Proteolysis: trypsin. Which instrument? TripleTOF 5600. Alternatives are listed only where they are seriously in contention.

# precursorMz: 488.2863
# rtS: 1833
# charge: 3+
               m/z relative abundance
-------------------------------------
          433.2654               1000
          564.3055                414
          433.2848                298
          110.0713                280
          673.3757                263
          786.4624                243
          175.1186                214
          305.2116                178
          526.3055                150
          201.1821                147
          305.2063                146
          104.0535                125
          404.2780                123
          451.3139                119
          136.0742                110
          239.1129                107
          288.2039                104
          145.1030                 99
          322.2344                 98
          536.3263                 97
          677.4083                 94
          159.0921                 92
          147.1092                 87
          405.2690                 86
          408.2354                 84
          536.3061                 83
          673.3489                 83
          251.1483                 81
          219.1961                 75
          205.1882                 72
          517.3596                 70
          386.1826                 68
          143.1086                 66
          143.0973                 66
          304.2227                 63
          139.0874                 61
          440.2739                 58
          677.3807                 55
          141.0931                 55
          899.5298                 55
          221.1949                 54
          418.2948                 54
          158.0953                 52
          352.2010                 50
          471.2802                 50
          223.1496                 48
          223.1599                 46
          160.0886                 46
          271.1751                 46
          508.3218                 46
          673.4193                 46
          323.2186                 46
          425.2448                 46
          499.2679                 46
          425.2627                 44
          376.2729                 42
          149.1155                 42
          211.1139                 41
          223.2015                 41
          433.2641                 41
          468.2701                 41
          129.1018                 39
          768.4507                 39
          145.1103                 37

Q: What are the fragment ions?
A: 175.12 [y1], 288.20 [y2], 425.26 [y3], 526.31 [y4], 673.38 [y5], 786.46 [y6], 899.53 [y7], 433.27 [b1], 564.31 [b2], 677.41 [b3], 158.10 [y1-NH3], 271.18 [y2-NH3], 408.24 [y3-NH3], 768.45 [y6-H2O], 405.27 [a1], 536.33 [a2], 239.11 [int. TH], 251.15 [int. HI], 386.18 [int. FTH], 499.27 [int. LFTH], 104.05 [imm. M], 110.07 [imm. H], 305.21 [whole tag]

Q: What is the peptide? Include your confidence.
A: [iTRAQ8plex]-QMLLFTHIR [very strong]